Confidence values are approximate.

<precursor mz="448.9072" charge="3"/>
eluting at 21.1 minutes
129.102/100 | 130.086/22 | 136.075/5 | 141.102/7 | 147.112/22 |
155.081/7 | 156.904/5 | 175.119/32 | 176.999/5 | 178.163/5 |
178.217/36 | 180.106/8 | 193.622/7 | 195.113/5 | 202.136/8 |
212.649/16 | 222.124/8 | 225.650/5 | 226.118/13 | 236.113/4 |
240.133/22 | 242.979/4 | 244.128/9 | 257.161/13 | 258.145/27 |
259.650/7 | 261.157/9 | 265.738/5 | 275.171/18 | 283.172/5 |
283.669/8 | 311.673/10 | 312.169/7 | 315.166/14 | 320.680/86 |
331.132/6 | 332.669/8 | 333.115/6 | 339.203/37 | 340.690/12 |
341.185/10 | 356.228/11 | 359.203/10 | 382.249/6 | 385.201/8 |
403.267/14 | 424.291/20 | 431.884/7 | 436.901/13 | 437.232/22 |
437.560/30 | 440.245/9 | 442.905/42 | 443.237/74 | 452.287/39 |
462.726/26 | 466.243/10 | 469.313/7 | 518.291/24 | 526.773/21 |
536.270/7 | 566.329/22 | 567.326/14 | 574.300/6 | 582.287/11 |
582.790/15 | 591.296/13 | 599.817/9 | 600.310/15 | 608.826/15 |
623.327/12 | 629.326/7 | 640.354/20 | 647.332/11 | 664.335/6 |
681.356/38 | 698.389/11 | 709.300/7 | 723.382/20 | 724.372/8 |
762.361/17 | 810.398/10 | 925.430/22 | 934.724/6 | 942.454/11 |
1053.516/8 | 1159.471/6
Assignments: y1 +K = 147.112 | y3 +AG = 275.171 | y4 +K = 403.267 | y4++ = 202.136 | y5 +D = 518.291 | y5++ = 259.650 | b5 = 600.310 | b8 +VQD = 942.454 | b11++ +KAG = 599.817 | y1-H2O = 129.102 | y1-NH3 = 130.086 | y3-H2O = 257.161 | y3-NH3 = 258.145 | y4-NH3++ = 193.622 | y6-NH3 = 629.326 | y6-NH3++ = 315.166 | b5-H2O = 582.287 | b6-H2O = 681.356 | b7-NH3 = 810.398 | b8-NH3 = 925.430 | b9-NH3 = 1053.516 | b9-H2O++ = 526.773 | b11-NH3++ = 591.296 | prec-H2O+++ = 442.905 | prec-NH3+++ = 443.237
Peptide call: EQLQTVQDKAGK - probable, 90%
Chemical formula: C56H97N17O21
Precursor error: -3.5 ppm
Explained intensity: 40%
Precursor neutral mass: 1343.700 Da
Residues whose order the peaks leave open: E1-T5, V6-Q7, A10-G11

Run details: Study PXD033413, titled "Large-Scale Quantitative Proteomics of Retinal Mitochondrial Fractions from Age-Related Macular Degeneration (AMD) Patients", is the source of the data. The sample was prepared from Homo sapiens. Sample details: material: retinal pigment epithelium, organelle-enriched fraction; clinical group: early AMD (Minnesota Grading System stage 2). The proteins underwent trypsin digestion. Source instrument: Orbitrap Fusion Lumos.